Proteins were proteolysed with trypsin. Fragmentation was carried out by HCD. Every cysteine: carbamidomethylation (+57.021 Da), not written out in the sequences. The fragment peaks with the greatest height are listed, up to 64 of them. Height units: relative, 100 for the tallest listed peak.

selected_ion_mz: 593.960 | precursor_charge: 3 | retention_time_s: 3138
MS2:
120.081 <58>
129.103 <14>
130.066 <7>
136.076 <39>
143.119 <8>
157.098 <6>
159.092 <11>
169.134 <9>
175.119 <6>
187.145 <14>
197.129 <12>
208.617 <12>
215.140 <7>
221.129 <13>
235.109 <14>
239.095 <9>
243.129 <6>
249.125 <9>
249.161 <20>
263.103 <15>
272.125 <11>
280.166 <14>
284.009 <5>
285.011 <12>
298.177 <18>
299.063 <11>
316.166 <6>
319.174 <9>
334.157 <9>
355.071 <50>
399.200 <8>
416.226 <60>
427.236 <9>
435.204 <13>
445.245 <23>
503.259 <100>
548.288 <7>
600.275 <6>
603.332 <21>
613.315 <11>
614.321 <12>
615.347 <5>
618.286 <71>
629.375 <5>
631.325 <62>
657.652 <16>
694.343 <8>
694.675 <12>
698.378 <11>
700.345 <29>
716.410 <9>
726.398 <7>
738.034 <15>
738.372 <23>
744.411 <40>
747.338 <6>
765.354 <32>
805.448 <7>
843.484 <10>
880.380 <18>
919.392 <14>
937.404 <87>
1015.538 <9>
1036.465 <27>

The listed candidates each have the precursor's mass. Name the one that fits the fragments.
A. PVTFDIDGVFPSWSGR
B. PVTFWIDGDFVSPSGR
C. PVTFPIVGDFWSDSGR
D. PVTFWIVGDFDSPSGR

PVTFWIVGDFDSPSGR, candidate D. Number of matched b and y ions: 5 for A, 11 for B, 5 for C and 16 for D.

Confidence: 99%
Peak identities:
| m/z | ion |
|---|---|
| 120.081 | imm(F) |
| 129.103 | int(VG-CO) |
| 157.098 | int(VG) |
| 159.092 | imm(W) |
| 169.134 | a2 |
| 175.119 | y1 |
| 197.129 | b2 |
| 208.617 | y4^2 |
| 221.129 | int(TF-CO) |
| 235.109 | int(DF-CO) |
| 243.129 | y5-H2O^2 |
| 249.125 | int(TF) |
| 263.103 | int(DF) |
| 272.125 | int(VGD) |
| 280.166 | b3-H2O |
| 298.177 | b3 |
| 319.174 | y3 |
| 334.157 | int(FW) |
| 399.200 | y4-NH3 |
| 416.226 | y4 |
| 427.236 | b4-H2O |
| 435.204 | int(TFW) |
| 445.245 | b4 |
| 503.259 | y5 |
| 548.288 | int(TFWI) |
| 600.275 | y6-H2O |
| 603.332 | a5 |
| 613.315 | b5-H2O |
| 618.286 | y6 |
| 631.325 | b5 |
| 716.410 | a6 |
| 726.398 | b6-H2O |
| 744.411 | b6 |
| 747.338 | y7-H2O |
| 765.354 | y7 |
| 843.484 | b7 |
| 880.380 | y8 |
| 919.392 | y9-H2O |
| 937.404 | y9 |
| 1036.465 | y10 |